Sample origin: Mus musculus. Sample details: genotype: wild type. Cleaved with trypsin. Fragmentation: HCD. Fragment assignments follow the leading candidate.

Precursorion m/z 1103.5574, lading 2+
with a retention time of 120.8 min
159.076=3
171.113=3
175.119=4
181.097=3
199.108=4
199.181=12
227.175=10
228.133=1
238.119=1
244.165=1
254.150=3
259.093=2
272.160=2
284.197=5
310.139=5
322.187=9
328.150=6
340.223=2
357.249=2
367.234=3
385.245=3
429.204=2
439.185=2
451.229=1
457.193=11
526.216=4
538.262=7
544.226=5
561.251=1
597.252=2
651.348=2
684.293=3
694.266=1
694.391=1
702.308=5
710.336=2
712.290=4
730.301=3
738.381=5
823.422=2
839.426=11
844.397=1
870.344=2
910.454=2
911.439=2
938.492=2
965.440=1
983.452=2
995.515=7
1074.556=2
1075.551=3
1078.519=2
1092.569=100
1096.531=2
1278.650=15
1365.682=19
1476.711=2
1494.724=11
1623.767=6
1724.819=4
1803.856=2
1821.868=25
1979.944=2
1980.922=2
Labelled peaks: GT internal 159.076, LG internal 171.113, y1 175.119, TP-H2O internal 181.097, TP internal 199.108, a2 199.181, b2 227.175, PGV internal 254.150, EE internal 259.093, LGT internal 272.160, b3 284.197, PTE-H2O internal 310.139, y2 322.187, PTE internal 328.150, a4 357.249, b4-H2O 367.234, b4 385.245, y3 451.229, PTEE internal 457.193, y4 538.262, PTEES internal 544.226, y5 651.348, PTEESW internal 730.301, y6 738.381, b8-H2O 823.422, y7 839.426, b9-H2O 910.454, y16^2+ 911.439, y8 938.492, y9 995.515, y10-H2O 1074.556, y10-NH3 1075.551, y10 1092.569, b10-H2O 1096.531, y11 1278.650, y12 1365.682, y13-H2O 1476.711, y13 1494.724, y14 1623.767, y15 1724.819, y16-H2O 1803.856, y16 1821.868, y18 1979.944
Suggested sequence: LLGTPTEESWPGVTSISEFR (confidence 99%)
Modifications: none | Monoisotopic mass: 2205.0954 Da | Share of listed intensity explained: 88% | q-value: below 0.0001 | Taxon: Mus musculus | Measured neutral mass: 2205.100 Da | Stretches of unproven order: none